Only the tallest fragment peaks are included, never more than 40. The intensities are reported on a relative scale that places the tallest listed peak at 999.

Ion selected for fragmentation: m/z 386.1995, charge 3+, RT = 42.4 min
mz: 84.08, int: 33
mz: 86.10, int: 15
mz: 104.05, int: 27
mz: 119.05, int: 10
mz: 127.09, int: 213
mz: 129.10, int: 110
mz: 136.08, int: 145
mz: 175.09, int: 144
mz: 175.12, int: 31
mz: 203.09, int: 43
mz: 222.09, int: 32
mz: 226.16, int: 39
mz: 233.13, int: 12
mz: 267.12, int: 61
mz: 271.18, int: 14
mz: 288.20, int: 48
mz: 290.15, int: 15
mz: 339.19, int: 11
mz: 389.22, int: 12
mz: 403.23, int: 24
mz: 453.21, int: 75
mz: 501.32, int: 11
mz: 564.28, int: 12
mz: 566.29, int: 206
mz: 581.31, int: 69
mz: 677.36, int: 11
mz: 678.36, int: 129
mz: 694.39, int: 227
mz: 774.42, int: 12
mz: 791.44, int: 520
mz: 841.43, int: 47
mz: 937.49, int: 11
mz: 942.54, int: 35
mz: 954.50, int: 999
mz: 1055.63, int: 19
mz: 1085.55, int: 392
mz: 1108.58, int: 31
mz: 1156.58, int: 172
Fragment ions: [(954.50, "y7"), (791.44, "y6"), (1085.55, "y8"), (694.39, "y5"), (566.29, "y4"), (1156.58, "precursor"), (136.08, "imm(Y)"), (175.09, "a2"), (288.20, "y2"), (203.09, "b2"), (226.16, "int(PK)"), (84.08, "imm(K-17)"), (104.05, "imm(M)"), (403.23, "y3"), (86.10, "imm(L/I)"), (271.18, "y2-17"), (389.22, "int(YPK)"), (774.42, "y6-17"), (937.49, "y7-17"), (677.36, "y5-17"), (339.19, "y5-17^2")]
Suggested sequence: AMYPKYDRI, confident
Calculated mass: 1155.5747 Da
Precursor mass error: +1.7 ppm
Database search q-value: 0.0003
Source protein: DNA replication licensing factor MCM2 (MCM2, P49736)
Location: 269-277
Species: Homo sapiens
Order not fixed by the main ion series: R8-I9

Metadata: The biological source of the sample is Homo sapiens. Experimental condition: run type: fraction series; strain: SK-N-MC expressing HLA-A*02:01; material: cells; health: Ewing sarcoma; treatment: untreated; extract: HLA class I peptides (bb7.2 immunoprecipitation); fraction: 7. No digest: the peptides were measured without adding a protease. What were the spectra measured on? Orbitrap Fusion.